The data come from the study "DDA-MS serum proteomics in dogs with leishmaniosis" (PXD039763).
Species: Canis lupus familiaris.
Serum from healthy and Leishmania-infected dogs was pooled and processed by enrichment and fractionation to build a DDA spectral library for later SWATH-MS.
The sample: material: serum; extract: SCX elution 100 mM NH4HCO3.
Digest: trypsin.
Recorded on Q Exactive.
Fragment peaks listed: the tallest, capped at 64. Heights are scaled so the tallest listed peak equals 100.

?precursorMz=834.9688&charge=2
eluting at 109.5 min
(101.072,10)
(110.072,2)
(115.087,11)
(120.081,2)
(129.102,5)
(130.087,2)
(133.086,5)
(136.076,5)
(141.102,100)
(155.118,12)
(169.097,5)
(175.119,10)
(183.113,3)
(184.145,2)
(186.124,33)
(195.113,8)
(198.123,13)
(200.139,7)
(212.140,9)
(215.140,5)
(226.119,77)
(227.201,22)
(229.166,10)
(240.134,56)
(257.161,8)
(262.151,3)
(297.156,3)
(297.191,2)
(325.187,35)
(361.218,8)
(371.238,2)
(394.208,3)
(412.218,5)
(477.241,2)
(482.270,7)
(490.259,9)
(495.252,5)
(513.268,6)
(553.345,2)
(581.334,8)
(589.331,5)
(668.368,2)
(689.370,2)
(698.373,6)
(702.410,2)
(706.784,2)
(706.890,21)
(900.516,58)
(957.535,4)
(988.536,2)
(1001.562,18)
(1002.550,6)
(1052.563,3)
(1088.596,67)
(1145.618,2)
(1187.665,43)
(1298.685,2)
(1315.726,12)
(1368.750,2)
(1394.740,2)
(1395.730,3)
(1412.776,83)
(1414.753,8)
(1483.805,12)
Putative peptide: (cam)-KAPQVSTPTLVEVSR
P(correct): 75%
Other contenders: K(cam)APQVSTPTLVEVSR 15%
From protein: Albumin (ALB, P49822)
Protein positions: 438-452
Precursor neutral mass: 1667.923 Da
Fragment ions, taking the likeliest candidate:
141.102  internal-AP-CO
1412.776  y13
226.119  internal-PQ
1088.596  y10
900.516  y8
240.134  b2-NH3
1187.665  y11
325.187  internal-PQV
186.124  b1
706.890  y13^2
1001.562  y9
198.123  internal-PQ-CO
1315.726  y12
1483.805  y14
229.166  a2
175.119  y1
101.072  imm. Q
490.259  y4
257.161  b2
361.218  y3
581.334  b5
482.270  b4
698.373  y13-NH3^2
513.268  internal-PQVST
412.218  internal-PQVS
589.331  y5
215.140  internal-TL
169.097  internal-AP
297.156  internal-APQ
262.151  y2
1395.730  y13-NH3
553.345  a5
1298.685  y12-NH3
702.410  y6
668.368  b6